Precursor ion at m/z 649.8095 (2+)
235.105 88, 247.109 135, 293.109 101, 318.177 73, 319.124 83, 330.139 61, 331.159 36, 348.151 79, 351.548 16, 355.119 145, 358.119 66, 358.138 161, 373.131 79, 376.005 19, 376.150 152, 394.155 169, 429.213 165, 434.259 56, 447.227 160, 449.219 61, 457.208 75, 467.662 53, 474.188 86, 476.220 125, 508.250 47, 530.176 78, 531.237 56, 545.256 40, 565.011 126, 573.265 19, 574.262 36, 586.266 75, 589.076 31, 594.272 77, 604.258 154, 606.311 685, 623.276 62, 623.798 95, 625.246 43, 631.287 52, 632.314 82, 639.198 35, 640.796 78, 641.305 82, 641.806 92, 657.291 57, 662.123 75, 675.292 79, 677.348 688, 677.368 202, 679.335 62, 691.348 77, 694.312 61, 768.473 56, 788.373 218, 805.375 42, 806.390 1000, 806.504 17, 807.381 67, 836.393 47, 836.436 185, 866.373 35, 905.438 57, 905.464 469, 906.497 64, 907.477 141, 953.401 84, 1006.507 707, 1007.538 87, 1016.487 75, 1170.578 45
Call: EYTVEAGDSLSK - high
Mods: none
Error: +0.5 ppm
Matched intensity: 53%
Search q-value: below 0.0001
Marked peaks: y4 = 434.259, y6 = 606.311, y7 = 677.348, y8 = 806.390, y9 = 905.464, y10 = 1006.507, b2 = 293.109, b3 = 394.155, y8-H2O = 788.373, b3-H2O = 376.150, b5-H2O = 604.258, b6-H2O = 675.292, precursor-H2O^2 = 640.796, precursor-NH3^2 = 641.305, precursor-NH3^2 M+1 = 641.806

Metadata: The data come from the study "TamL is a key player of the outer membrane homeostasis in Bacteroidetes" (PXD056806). Material from Flavobacterium johnsoniae was analysed. Experimental condition: medium: CYE medium. The protease here was trypsin. Data were collected on timsTOF Pro.